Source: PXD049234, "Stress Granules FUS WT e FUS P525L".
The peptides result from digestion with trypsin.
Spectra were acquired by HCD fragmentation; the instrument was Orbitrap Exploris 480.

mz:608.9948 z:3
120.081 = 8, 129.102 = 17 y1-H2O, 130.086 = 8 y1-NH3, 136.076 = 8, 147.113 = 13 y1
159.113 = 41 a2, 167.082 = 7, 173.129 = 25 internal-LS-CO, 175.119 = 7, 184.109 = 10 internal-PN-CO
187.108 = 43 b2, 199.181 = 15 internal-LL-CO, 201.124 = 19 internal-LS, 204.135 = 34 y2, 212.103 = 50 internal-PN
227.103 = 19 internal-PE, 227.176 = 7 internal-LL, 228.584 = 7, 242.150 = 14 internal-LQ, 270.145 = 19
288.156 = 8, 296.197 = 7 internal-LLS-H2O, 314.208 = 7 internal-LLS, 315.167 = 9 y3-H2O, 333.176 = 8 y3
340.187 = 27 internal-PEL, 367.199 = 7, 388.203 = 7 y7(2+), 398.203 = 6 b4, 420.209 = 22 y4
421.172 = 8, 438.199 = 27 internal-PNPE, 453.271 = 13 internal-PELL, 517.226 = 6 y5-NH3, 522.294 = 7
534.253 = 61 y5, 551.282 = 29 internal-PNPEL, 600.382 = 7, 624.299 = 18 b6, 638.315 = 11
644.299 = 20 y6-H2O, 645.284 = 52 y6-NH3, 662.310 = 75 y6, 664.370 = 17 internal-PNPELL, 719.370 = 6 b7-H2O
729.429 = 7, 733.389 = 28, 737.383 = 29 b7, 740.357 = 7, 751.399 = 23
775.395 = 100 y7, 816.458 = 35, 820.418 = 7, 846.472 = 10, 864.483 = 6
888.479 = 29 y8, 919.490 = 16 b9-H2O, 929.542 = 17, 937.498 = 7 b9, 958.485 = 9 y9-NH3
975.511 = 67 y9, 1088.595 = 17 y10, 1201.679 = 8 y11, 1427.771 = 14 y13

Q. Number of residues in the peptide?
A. The peptide has 17 residues.

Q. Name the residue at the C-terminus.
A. Residue: lysine (K).

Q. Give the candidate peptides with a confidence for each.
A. VSPNPELLSLLQNSEGK
Conf.: 99%
Likely interfering peptide: SSLLSEIQALR, charge 2, m/z 608.85; its peaks: 175.119 y1, 288.156 b3, 600.382 y5, 729.429 y6, 816.458 y7, 929.542 y8